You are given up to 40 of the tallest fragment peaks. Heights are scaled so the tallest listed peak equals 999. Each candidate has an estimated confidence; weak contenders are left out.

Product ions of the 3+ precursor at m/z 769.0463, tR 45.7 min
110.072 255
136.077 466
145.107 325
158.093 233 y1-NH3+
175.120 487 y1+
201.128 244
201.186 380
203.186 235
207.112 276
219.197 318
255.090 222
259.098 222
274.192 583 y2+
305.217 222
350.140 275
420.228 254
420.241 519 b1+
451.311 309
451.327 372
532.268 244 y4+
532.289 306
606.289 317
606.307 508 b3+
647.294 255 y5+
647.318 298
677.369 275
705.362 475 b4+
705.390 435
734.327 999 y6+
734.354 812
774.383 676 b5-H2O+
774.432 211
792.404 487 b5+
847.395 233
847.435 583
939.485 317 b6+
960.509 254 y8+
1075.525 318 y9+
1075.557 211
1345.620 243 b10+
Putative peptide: [iTRAQ8plex]-DEGVSFGSFDILSDEEVR, 99%
Precursor error: +4.6 ppm
Share of listed intensity explained: 45%
Precursor neutral mass: 2304.117 Da

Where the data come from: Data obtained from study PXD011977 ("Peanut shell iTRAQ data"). The sample under study is from Arachis hypogaea. Recorded for this sample: run type: fraction series; material: shell; extract: high-pH reversed-phase peptide fraction; itraq channels: mixed treatment conditions. Proteins were cut into peptides with trypsin. Acquisition instrument: TripleTOF 5600.